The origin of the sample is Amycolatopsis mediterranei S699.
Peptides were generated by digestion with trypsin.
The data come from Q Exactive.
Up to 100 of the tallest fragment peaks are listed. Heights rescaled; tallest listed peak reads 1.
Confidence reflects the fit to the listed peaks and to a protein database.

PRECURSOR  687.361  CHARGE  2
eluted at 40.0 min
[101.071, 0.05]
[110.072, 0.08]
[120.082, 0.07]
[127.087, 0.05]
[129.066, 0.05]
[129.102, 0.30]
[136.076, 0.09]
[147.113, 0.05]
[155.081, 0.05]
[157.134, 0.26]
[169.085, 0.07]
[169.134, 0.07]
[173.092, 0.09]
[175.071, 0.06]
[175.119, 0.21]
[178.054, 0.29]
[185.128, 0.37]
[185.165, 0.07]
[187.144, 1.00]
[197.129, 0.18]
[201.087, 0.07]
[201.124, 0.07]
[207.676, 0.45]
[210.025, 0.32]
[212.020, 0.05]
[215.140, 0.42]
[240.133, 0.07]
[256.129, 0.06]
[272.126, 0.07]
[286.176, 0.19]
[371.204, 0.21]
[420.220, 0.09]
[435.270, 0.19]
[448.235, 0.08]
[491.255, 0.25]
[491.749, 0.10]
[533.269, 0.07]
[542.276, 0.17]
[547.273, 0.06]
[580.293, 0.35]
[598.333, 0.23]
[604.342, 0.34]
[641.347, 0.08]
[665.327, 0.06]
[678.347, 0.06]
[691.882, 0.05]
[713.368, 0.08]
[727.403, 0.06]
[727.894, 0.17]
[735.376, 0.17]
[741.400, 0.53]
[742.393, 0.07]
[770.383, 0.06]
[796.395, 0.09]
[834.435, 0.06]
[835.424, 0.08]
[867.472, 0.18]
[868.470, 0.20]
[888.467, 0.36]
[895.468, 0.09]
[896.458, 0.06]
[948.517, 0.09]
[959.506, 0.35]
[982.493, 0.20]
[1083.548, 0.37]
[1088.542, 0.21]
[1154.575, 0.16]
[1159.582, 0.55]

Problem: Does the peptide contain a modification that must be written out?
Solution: Nope.

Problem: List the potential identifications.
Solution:
* TIAEAFHLASTGR: 99%

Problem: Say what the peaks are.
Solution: [(175.119, "y(1)"), (420.220, "y(4)"), (491.255, "y(5)"), (604.342, "y(6)"), (741.400, "y(7)"), (371.204, "y(7)^2"), (888.467, "y(8)"), (959.506, "y(9)"), (1088.542, "y(10)"), (1159.582, "y(11)"), (580.293, "y(11)^2"), (215.140, "b(2)"), (286.176, "b(3)"), (770.383, "b(7)"), (197.129, "b(2)-18"), (187.144, "a(2)"), (742.393, "a(7)"), (157.134, "int(IA-28)"), (173.092, "int(AE-28)"), (185.128, "int(IA)"), (201.087, "int(AE)"), (272.126, "int(AEA)"), (110.072, "imm(H)"), (120.082, "imm(F)")]

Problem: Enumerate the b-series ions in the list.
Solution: b2, b3 and b7.